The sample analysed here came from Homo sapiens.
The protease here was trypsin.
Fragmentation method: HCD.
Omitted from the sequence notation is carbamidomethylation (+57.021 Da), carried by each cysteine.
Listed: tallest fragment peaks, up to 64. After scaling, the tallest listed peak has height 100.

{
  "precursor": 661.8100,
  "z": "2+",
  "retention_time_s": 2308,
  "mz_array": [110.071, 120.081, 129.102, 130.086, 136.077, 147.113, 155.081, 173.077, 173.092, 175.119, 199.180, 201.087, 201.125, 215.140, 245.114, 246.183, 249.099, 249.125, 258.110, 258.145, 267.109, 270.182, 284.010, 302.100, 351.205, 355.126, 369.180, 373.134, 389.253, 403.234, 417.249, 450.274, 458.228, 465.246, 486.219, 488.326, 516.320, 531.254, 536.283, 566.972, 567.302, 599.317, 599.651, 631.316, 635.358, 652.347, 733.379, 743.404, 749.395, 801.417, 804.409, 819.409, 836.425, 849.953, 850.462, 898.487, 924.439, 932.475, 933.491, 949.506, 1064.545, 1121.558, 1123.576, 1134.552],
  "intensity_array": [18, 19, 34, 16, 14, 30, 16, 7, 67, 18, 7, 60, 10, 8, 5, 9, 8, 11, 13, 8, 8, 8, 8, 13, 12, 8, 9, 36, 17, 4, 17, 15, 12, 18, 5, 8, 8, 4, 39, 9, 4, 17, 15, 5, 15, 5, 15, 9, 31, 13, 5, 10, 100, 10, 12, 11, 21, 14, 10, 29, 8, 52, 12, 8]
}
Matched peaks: y1 at 147.113 | y3 at 351.205 | y4 at 465.246 | y5 at 536.283 | y6 at 635.358 | y7 at 749.395 | y8 at 836.425 | y9 at 949.506 | y10 at 1064.545 | y11 at 1121.558 | b2 at 201.087 | b3 at 258.110 | b4 at 373.134 | b5 at 486.219 | y1-H2O at 129.102 | y1-NH3 at 130.086 | y9-NH3 at 932.475 | b4-H2O at 355.126 | a2 at 173.092 | a5 at 458.228 | internal IS at 201.125 | internal EGD at 302.100 | imm(F) at 120.081
Suggested sequence: AEGDISNVANGFK at M+1 [90%]
Calculated mass: 1320.6310 Da; Matched intensity: 60%; Protein: Ataxin-10 (ATXN10, Q9UBB4); Neutral mass: 1321.605 Da (M+1 peak); Order taken from the database: A1-E2, G11-F12